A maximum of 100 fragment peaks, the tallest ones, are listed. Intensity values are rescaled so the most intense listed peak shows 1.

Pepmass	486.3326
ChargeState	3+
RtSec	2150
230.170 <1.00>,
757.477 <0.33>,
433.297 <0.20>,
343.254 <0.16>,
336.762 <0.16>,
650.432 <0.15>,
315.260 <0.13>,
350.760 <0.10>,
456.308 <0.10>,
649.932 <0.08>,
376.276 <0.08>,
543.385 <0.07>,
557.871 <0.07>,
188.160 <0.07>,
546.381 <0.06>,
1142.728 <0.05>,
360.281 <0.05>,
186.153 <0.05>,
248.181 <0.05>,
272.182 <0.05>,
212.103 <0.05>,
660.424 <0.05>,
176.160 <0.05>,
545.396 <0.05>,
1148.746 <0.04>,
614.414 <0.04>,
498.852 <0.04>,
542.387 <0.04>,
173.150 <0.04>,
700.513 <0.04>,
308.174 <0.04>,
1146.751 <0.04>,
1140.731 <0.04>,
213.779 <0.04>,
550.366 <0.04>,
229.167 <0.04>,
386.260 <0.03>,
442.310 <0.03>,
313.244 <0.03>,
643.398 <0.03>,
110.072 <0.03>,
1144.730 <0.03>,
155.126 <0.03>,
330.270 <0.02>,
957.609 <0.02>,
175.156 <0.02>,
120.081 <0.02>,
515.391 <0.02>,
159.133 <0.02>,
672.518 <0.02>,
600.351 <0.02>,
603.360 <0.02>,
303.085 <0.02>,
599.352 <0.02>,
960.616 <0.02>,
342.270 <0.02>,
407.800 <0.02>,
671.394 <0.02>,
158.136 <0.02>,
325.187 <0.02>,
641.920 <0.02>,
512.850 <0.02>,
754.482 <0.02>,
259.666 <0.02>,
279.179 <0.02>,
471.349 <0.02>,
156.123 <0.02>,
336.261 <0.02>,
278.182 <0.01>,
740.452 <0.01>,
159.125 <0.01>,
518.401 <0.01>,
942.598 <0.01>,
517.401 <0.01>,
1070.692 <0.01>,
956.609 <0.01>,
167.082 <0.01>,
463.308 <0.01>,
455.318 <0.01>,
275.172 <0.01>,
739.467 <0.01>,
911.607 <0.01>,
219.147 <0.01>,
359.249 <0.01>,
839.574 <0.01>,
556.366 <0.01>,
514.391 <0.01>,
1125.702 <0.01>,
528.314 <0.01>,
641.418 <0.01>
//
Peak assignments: 376.276 y1; 433.297 y2; 546.381 y3; 660.424 y4; 757.477 y5; 557.871 y6++; 343.254 b1; 700.513 b2; 350.760 b2++; 911.607 b4; 456.308 b4++; 512.850 b5++; 359.249 y1-NH3; 643.398 y4-NH3; 740.452 y5-NH3; 315.260 a1; 672.518 a2; 325.187 int. PNL; 230.170 cleaved tag
Possible sequences:
1. [TMT6plex]-LK[TMT6plex]PNLGK[TMT6plex] [99%]
Mods: a TMT 6/10/11-plex tag on the N-terminus, a TMT 6/10/11-plex tag on K2 and a TMT 6/10/11-plex tag on K7; Elemental formula: C59[13C]12H124N13[15N]3O15; Precursor error: +1.0 ppm; Matched intensity: 53%; Protein: ABC transporter E family member 1, putative (PF3D7_1368200, Q8I6Z4)

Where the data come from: Sample species: Plasmodium falciparum. Live parasite cells treated with SC83288 dose series or DMSO, heat challenged, soluble proteins digested, TMT labelled (DMSO TMT131, highest dose TMT126), pooled, high-pH reversed-phase fractionated into 20 fractions, analysed on Q Exactive. Recorded for this sample: run type: fraction series; material: live cells; treatment: SC83288 dose series and vehicle (DMSO); thermal challenge temperature: 37 °C; TMT channels: 10-point SC83288 concentration range and DMSO; fraction: 8. Protease: trypsin. Setup: Q Exactive, HCD.